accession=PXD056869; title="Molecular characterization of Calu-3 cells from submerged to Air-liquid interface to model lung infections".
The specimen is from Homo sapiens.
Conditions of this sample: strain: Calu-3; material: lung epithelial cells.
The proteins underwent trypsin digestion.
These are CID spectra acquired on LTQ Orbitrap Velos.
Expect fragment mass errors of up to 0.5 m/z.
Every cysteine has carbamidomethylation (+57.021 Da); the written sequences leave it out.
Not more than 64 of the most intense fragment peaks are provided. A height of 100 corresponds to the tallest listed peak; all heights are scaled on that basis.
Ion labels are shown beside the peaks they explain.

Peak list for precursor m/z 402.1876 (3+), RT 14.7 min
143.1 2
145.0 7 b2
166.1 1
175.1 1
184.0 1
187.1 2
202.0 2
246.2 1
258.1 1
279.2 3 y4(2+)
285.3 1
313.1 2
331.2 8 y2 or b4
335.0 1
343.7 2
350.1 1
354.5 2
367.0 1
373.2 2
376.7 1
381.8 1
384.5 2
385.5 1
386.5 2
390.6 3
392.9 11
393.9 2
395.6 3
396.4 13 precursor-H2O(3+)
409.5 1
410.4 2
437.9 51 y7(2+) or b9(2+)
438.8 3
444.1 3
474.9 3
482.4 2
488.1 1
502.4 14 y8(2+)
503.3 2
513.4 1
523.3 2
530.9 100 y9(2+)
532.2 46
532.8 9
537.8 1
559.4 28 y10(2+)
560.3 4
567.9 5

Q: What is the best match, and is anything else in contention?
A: SGGEGMEPERR
Estimated confidence: secure

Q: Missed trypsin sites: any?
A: Missed after R10; count 1.

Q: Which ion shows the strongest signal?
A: The ion observed at m/z 530.9 is y9(2+). It represents the last 9 residues (GEGMEPERR), charge 2+.

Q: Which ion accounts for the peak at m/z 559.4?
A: That peak, m/z 559.4, is y10(2+): the last 10 residues (GGEGMEPERR), charge 2+.

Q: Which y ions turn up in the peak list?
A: y4, y8, y9 and y10.